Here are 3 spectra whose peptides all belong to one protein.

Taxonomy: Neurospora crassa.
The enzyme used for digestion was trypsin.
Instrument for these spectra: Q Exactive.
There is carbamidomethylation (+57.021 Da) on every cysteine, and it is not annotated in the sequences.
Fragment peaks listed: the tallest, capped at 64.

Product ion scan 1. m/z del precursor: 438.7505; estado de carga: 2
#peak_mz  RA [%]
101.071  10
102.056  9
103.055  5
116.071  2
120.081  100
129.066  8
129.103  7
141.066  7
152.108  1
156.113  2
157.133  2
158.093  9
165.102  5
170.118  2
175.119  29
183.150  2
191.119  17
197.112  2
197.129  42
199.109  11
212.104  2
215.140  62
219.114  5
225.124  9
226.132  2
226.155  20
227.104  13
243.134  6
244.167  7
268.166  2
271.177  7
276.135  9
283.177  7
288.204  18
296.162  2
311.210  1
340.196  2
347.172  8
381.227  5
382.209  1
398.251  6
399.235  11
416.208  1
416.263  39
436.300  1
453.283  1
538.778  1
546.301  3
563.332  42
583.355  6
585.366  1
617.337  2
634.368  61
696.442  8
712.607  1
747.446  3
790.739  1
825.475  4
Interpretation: ELAFQIR
Probability: 99%
Fragment annotation: 175.119 -> y1, 288.204 -> y2, 416.263 -> y3, 563.332 -> y4, 634.368 -> y5, 747.446 -> y6, 243.134 -> b2, 158.093 -> y1-NH3, 271.177 -> y2-NH3, 398.251 -> y3-H2O, 399.235 -> y3-NH3, 546.301 -> y4-NH3, 617.337 -> y5-NH3, 225.124 -> b2-H2O, 296.162 -> b3-H2O, 102.056 -> a1, 215.140 -> a2, 191.119 -> int(AF-CO), 219.114 -> int(AF), 276.135 -> int(FQ), 347.172 -> int(AFQ), 101.071 -> imm. Q, 120.081 -> imm. F

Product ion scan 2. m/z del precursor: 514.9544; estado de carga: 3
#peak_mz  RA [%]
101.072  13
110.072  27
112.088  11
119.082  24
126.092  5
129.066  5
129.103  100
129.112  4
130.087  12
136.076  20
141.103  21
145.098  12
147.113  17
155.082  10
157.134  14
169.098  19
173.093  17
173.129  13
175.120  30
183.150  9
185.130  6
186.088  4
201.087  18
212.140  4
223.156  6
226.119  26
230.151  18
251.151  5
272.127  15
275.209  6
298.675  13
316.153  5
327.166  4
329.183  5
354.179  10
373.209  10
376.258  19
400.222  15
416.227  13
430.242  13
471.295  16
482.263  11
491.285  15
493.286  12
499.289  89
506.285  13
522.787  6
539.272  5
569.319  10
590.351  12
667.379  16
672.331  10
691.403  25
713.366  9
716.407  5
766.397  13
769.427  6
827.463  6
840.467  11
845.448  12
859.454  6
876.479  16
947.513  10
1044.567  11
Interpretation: KAEAVPAGQTVDTKK
Probability: 99%
Fragment annotation: 147.113 -> y1, 275.209 -> y2, 376.258 -> y3, 491.285 -> y4, 590.351 -> y5, 691.403 -> y6, 876.479 -> y8, 947.513 -> y9, 1044.567 -> y10, 522.787 -> y10^2, 329.183 -> b3, 400.222 -> b4, 499.289 -> b5, 298.675 -> b6^2, 667.379 -> b7, 129.103 -> y1-H2O, 130.087 -> y1-NH3, 859.454 -> y8-NH3, 482.263 -> b5-NH3, 471.295 -> a5, 226.119 -> int(PAG), 272.127 -> int(AEA), 316.153 -> int(TVD), 354.179 -> int(PAGQ), 101.072 -> imm. Q

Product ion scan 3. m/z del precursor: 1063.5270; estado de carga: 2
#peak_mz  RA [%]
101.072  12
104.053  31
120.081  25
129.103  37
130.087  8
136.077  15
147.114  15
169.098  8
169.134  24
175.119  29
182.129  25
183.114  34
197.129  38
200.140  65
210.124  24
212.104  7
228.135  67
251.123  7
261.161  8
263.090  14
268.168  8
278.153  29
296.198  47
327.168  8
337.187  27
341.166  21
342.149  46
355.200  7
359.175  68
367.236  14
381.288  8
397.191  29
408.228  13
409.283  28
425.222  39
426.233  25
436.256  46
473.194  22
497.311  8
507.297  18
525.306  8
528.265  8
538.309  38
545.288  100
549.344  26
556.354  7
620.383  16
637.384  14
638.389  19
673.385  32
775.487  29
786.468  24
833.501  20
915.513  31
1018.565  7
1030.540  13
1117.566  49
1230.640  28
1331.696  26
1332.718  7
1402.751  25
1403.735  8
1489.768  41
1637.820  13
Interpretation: QVMMFSATLSDEIKPICR
Probability: 99%
Fragment annotation: 175.119 -> y1, 545.288 -> y4, 673.385 -> y5, 786.468 -> y6, 915.513 -> y7, 1030.540 -> y8, 1117.566 -> y9, 1230.640 -> y10, 1331.696 -> y11, 1402.751 -> y12, 1489.768 -> y13, 228.135 -> b2, 359.175 -> b3, 528.265 -> y4-NH3, 210.124 -> b2-H2O, 341.166 -> b3-H2O, 342.149 -> b3-NH3, 473.194 -> b4-NH3, 101.072 -> a1, 200.140 -> a2, 263.090 -> int(MM), 104.053 -> imm. M, 120.081 -> imm. F

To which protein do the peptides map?
ATP-dependent RNA helicase SUB2 (NCU09076, Q7RW10).

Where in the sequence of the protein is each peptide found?
KAEAVPAGQTVDTKK (27-41), ELAFQIR (129-135), QVMMFSATLSDEIKPICR (230-247).

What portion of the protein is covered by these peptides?
Of the 434 residues in the protein, the peptides cover 40, or 9%.